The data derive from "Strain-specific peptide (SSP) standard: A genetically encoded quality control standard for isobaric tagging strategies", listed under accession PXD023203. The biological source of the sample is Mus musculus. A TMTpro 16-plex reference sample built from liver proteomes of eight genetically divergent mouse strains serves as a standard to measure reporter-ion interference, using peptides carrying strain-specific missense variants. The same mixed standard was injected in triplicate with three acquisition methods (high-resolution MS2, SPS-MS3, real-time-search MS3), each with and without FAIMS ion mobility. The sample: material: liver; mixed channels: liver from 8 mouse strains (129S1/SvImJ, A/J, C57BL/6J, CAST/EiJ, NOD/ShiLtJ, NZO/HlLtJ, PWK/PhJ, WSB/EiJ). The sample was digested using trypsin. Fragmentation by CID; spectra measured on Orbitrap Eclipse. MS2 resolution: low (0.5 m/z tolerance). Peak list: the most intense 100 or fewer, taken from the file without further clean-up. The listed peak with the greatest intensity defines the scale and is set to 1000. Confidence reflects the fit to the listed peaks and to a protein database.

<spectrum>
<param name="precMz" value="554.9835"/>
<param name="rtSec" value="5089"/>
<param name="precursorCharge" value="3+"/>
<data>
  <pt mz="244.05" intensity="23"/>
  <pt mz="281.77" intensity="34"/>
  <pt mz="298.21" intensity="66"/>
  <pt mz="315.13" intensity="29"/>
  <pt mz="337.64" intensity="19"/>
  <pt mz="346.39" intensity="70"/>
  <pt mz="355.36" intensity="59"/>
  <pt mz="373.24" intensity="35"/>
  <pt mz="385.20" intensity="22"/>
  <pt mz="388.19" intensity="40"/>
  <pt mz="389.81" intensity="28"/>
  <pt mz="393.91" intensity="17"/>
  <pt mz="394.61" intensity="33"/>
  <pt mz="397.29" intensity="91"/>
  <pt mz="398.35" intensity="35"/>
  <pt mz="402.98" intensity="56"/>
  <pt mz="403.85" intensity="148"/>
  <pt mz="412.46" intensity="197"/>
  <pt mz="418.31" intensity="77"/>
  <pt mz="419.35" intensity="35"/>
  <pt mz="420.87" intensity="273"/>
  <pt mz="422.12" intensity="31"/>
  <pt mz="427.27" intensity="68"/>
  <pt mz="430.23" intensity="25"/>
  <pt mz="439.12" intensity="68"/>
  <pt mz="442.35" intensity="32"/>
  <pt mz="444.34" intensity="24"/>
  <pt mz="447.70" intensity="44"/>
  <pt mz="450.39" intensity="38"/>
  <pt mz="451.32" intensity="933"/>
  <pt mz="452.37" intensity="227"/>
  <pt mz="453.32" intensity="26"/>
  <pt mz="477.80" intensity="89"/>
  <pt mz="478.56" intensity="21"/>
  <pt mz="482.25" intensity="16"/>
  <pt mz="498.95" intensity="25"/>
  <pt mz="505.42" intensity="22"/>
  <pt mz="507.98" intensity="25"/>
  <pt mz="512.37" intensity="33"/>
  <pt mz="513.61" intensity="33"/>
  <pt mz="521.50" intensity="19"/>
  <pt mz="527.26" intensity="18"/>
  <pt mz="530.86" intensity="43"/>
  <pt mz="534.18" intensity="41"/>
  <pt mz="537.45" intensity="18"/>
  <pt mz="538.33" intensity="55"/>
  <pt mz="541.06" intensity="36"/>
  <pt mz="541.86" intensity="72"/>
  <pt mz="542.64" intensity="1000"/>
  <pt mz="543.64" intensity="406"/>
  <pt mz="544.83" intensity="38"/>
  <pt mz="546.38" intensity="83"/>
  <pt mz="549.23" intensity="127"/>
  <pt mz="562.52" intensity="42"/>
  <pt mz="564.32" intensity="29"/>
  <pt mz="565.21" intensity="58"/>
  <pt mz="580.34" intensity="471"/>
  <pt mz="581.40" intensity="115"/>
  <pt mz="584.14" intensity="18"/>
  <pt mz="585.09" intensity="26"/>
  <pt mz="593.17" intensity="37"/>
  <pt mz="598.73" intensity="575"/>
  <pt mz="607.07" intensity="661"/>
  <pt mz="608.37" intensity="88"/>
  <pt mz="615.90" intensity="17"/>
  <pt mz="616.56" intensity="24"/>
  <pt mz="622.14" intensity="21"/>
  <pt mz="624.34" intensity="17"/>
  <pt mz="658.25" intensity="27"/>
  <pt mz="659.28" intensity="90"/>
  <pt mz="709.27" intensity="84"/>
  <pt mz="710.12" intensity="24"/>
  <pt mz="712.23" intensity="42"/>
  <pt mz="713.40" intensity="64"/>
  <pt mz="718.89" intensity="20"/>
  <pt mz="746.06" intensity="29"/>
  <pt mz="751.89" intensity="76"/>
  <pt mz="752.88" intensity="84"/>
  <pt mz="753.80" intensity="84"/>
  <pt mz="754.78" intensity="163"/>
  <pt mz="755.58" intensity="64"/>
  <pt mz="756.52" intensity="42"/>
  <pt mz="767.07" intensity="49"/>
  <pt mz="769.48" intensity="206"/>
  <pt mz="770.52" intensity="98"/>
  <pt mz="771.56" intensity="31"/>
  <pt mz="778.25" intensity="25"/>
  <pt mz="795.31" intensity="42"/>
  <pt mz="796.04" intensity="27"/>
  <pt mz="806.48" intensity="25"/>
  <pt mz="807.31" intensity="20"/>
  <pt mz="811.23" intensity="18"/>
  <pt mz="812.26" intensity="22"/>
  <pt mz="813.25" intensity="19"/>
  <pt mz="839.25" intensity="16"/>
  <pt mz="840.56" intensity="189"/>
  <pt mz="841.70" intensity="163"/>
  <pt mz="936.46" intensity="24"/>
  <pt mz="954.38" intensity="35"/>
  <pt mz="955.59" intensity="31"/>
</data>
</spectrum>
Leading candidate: (tmtpro)-IFGFANEEK(tmtpro) 99%
PTMs: a TMTpro tag on the N-terminus and a TMTpro tag on K9
Molecular formula: C65[13C]14H121N13[15N]4O21
Monoisotopic mass: 1661.9274 Da
Mass error: +0.8 ppm
Backbone bonds with an ion: 6 of 8
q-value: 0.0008
Source protein: Macrophage mannose receptor 1 (Mrc1, Q61830)
Protein positions: 958-966
Organism: Mus musculus
Observed mass: 1661.929 Da
Peak annotations: 412.46 y_4²⁺, 418.31 b_1, 420.87 b_5²⁺, 447.70 y_5²⁺, 451.32 y_1, 452.37 y_1 13C, 477.80 b_6²⁺, 542.64 b_7²⁺, 549.23 parent-H2O³⁺, 580.34 y_2, 581.40 y_2 13C, 607.07 b_8²⁺, 709.27 y_3, 710.12 y_3 13C, 769.48 b_4, 770.52 b_4 13C, 840.56 b_5